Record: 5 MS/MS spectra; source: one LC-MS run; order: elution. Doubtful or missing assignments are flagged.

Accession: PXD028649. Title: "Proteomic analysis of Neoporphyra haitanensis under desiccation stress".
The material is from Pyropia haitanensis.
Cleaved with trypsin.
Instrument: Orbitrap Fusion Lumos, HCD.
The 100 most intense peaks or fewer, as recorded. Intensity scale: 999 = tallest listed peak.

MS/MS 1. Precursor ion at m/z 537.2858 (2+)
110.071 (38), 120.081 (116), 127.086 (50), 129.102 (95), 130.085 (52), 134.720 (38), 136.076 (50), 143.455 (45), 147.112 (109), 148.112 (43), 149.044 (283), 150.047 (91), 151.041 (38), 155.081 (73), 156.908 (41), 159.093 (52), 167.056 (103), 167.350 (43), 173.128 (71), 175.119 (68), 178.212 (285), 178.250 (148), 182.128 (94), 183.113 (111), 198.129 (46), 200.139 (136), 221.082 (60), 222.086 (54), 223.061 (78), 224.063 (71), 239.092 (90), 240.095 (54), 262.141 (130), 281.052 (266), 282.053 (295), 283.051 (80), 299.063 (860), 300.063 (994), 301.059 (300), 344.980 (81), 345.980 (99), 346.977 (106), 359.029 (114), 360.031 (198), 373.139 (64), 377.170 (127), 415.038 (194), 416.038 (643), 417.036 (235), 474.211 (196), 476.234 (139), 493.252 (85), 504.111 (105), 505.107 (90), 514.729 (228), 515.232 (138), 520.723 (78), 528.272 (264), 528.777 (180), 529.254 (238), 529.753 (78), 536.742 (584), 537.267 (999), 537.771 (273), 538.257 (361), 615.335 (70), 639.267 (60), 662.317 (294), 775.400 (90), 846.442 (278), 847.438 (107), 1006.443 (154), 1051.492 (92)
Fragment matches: 129.102 [y_1-H2O+], 130.085 [y_1-NH3+], 147.112 [y_1+], 159.093 [immonium W], 200.139 [a_2+], 262.141 [y_2+], 377.170 [y_3+], 476.234 [y_4+], 528.272 [precursor-H2O++], 528.777 [precursor-H2O++ iso1], 662.317 [y_5+], 775.400 [y_6+], 846.442 [y_7+], 847.438 [y_7+ iso1]
Best candidate: QVALWVDDK (99%)

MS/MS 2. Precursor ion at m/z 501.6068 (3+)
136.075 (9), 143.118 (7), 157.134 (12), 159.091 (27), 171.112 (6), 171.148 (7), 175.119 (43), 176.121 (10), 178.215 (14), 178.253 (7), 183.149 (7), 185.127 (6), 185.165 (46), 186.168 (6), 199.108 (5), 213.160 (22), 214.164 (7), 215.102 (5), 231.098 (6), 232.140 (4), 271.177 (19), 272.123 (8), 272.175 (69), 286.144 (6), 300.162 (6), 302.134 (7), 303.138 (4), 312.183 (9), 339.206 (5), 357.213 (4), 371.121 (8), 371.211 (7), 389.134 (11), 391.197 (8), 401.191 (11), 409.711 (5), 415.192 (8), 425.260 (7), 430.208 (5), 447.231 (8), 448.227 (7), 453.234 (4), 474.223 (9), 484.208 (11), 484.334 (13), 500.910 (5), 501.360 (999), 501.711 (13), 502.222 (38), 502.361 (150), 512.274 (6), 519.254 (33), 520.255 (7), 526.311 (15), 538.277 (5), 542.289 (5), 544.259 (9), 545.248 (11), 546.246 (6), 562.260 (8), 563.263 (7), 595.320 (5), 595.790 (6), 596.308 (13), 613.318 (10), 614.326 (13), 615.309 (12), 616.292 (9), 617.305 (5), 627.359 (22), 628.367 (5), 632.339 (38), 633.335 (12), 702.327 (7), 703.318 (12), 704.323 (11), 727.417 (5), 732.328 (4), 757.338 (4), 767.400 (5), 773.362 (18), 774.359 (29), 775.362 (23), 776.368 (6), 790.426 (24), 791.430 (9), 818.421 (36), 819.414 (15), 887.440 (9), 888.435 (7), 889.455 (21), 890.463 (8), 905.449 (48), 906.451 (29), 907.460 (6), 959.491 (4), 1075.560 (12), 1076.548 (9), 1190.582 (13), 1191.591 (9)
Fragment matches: 136.075 [immonium Y], 175.119 [y_1+], 176.121 [y_1+ iso1], 185.165 [a_2+], 186.168 [a_2+ iso1], 213.160 [b_2+], 214.164 [b_2+ iso1], 312.183 [y_2+], 425.260 [y_3+], 453.234 [y_7++], 526.311 [y_4+], 627.359 [y_5+], 628.367 [y_5+ iso1], 790.426 [y_6+], 791.430 [y_6+ iso1], 887.440 [y_7-H2O+], 905.449 [y_7+], 906.451 [y_7+ iso1], 907.460 [y_7+ iso2], 959.491 [b_9-H2O+]
Best candidate: IVVNATDYTTLHR (90%)

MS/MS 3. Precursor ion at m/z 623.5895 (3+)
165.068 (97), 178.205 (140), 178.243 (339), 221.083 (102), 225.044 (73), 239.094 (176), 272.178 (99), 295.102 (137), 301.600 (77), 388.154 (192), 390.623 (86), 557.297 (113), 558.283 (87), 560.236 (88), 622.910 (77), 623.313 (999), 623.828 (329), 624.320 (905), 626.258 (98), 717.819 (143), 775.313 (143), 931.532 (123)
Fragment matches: nothing assigned
Best candidate: unidentified

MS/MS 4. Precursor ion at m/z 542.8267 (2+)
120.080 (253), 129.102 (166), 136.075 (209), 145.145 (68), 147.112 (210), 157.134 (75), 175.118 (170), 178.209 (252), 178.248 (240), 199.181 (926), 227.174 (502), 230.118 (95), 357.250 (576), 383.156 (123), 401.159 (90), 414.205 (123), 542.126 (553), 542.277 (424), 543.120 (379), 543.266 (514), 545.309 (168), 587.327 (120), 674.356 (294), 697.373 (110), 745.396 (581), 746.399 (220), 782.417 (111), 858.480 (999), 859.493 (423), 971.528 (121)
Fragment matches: 129.102 [y_1-H2O+], 147.112 [y_1+], 199.181 [a_2+], 227.174 [b_2+], 357.250 [y_3+], 545.309 [y_5+], 674.356 [y_6+], 745.396 [y_7+], 746.399 [y_7+ iso1], 858.480 [y_8+]
Best candidate: LLLAEGMPLK (98%)

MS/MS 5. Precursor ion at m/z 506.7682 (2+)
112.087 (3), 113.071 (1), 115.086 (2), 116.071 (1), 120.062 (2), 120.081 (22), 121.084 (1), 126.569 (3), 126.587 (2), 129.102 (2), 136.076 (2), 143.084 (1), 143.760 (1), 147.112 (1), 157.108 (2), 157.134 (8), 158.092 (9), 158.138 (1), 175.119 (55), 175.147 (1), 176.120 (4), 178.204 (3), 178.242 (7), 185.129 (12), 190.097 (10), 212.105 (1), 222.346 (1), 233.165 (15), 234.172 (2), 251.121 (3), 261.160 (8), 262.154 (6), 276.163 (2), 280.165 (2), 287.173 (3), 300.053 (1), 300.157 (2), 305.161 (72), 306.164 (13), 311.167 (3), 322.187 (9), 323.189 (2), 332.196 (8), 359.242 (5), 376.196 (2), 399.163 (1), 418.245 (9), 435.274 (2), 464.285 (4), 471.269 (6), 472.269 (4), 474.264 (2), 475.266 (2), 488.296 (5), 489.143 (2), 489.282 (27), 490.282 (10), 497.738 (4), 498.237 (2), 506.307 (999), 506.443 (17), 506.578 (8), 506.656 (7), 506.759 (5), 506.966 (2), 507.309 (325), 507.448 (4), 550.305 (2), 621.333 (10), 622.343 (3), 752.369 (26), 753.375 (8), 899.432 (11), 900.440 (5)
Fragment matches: 112.087 [immonium R-NH3], 120.081 [immonium F], 121.084 [immonium F iso1], 157.108 [y_1-H2O+], 157.134 [int(AL-CO)], 158.092 [y_1-NH3+], 158.138 [int(AL-CO) iso1], 175.119 [y_1+], 176.120 [y_1+ iso1], 185.129 [int(AL)], 233.165 [a_2+], 261.160 [b_2+], 311.167 [y_5++], 359.242 [y_3+], 474.264 [y_4+], 621.333 [y_5+], 752.369 [y_6+], 753.375 [y_6+ iso1], 899.432 [y_7+], 900.440 [y_7+ iso1]
Best candidate: IFMFDALR (90%)